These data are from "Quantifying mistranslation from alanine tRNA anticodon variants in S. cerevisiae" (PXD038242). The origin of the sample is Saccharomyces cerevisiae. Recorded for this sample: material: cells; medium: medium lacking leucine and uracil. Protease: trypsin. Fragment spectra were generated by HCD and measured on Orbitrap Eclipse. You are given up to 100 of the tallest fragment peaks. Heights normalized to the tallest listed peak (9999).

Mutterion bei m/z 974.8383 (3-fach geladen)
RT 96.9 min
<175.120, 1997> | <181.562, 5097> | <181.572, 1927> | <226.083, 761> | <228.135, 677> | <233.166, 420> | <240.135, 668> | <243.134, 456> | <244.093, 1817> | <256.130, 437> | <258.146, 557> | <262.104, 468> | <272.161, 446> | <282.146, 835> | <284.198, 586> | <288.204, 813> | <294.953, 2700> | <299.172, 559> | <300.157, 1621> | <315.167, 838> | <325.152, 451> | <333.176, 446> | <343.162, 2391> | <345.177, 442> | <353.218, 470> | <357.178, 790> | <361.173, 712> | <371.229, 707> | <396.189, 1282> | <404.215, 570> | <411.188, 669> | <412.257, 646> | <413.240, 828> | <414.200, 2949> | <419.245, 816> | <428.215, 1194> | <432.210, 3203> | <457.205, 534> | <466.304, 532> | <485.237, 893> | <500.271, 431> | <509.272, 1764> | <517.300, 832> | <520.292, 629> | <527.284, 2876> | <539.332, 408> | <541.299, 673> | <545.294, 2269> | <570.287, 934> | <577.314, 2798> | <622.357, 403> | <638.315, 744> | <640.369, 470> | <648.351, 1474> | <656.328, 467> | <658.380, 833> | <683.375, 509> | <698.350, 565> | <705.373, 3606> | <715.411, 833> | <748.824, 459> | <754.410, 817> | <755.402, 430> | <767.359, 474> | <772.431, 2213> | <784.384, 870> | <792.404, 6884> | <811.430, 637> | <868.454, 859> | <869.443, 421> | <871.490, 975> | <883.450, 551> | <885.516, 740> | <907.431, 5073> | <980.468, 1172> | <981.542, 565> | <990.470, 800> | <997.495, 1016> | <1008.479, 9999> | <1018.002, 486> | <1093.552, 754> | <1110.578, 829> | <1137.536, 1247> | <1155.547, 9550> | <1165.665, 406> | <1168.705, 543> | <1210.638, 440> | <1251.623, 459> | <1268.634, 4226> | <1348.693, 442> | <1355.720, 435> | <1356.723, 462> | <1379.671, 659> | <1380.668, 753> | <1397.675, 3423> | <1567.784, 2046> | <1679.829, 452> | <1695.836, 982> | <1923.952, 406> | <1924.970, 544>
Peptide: SSSVAIINVQDLQK(+42.01)ELFTDSGAGTMIR (prob. 0.99)
Molecular formula: C125H208N34O44S
Precursor mass error: +4.3 ppm
Matched intensity: 73%
Bond coverage: 22 of 26
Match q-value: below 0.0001
Source protein: Protein ARG5,6, mitochondrial (ARG5,6, Q01217)
Location: 323-349
Measured neutral mass: 2921.493 Da
Order not shown by the fragments: N8-V9, D11-L12
Peak assignments: 175.120 = y1, 288.204 = y2, 419.245 = y3, 520.292 = y4, 577.314 = y5, 648.351 = y6, 705.373 = y7, 792.404 = y8, 907.431 = y9, 1008.479 = y10, 1155.547 = y11, 1268.634 = y12, 1397.675 = y13, 1567.784 = y14, 1695.836 = y15, 1923.952 = y17, 262.104 = b3, 361.173 = b4, 432.210 = b5, 545.294 = b6, 658.380 = b7, 871.490 = b9, 1355.720 = b13, 990.470 = y10-H2O, 1137.536 = y11-H2O, 1379.671 = y13-H2O, 1018.002 = y18-NH3++, 244.093 = b3-H2O, 343.162 = b4-H2O, 414.200 = b5-H2O, 527.284 = b6-H2O, 640.369 = b7-H2O, 754.410 = b8-H2O, 755.402 = b8-NH3, 981.542 = b10-H2O, 1210.638 = b12-NH3, 333.176 = a4, 404.215 = a5, 517.300 = a6, 228.135 = IN internal, 240.135 = SVA-H2O internal, 243.134 = EL internal, 258.146 = SVA internal, 272.161 = K(+42.01)E-CO internal, 282.146 = K(+42.01)E-H2O internal, 284.198 = VAI internal, 299.172 = QK(+42.01) internal, 300.157 = K(+42.01)E internal, 345.177 = SSVA internal, 357.178 = QDL internal, 371.229 = SVAI internal, 412.257 = LQK(+42.01) internal, 413.240 = K(+42.01)EL internal, 428.215 = QK(+42.01)E internal, 457.205 = NVQD internal, 485.237 = QDLQ internal, 541.299 = LQK(+42.01)E internal, 1356.723 = b13 isotope, 1380.668 = y13-H2O isotope, 1924.970 = y17 isotope